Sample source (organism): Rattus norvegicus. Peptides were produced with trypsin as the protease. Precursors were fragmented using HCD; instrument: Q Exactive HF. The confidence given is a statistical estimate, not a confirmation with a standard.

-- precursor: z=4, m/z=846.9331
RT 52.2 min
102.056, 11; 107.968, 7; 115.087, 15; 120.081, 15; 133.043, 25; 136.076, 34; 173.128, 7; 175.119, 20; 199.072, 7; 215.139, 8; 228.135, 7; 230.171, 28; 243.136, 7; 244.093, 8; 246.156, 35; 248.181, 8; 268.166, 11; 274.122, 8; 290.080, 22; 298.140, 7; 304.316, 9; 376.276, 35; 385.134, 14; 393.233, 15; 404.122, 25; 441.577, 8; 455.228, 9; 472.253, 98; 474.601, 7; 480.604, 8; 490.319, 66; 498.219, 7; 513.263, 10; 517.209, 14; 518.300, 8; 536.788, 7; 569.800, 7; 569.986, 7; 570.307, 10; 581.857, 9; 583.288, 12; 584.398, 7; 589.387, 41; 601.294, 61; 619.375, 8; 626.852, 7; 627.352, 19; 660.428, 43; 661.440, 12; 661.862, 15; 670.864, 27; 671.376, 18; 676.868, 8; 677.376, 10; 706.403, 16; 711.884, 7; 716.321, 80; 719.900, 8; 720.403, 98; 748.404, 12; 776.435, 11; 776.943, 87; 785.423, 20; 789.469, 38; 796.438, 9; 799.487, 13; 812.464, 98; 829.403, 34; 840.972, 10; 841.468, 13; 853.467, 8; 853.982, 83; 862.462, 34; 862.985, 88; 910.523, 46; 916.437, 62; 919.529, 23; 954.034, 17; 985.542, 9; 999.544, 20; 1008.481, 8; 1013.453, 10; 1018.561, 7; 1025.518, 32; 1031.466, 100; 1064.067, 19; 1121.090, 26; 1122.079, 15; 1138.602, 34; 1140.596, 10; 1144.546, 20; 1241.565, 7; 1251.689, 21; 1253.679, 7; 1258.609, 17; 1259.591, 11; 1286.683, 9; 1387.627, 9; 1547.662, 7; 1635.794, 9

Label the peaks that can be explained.
175.119	y1
246.156	y2
472.253	y4
601.294	y5
716.321	y6
829.403	y7
916.437	y8
1031.466	y9
1144.546	y10
1387.627	y12
1547.662	y13
393.233	b1
1253.679	b6
627.352	b6++
670.864	b7++
720.403	b8++
776.943	b9++
812.464	b10++
862.985	b11++
919.529	b12++
999.544	b13++
1064.067	b14++
1121.090	b15++
455.228	y4-NH3
583.288	y5-H2O
1013.453	y9-H2O
1241.565	y11-NH3
661.862	b7-H2O++
711.884	b8-NH3++
853.982	b11-H2O++
910.523	b12-H2O++
215.139	int TL
228.135	int NL
244.093	int EN
274.122	int LC(cam)
290.080	int C(cam)E
298.140	int PEA
404.122	int C(cam)EN
517.209	int LC(cam)EN
102.056	imm E
133.043	imm C(cam)
136.076	imm Y
230.171	intact tag

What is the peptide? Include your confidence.
1) (tmt)-YPNK(tmt)YESVIATLC(cam)ENLDSLDEPEAR - high

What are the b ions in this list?
b1, b6, b7, b8, b9, b10, b11, b12, b13, b14 and b15.

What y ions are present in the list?
y1, y2, y4, y5, y6, y7, y8, y9, y10, y12 and y13.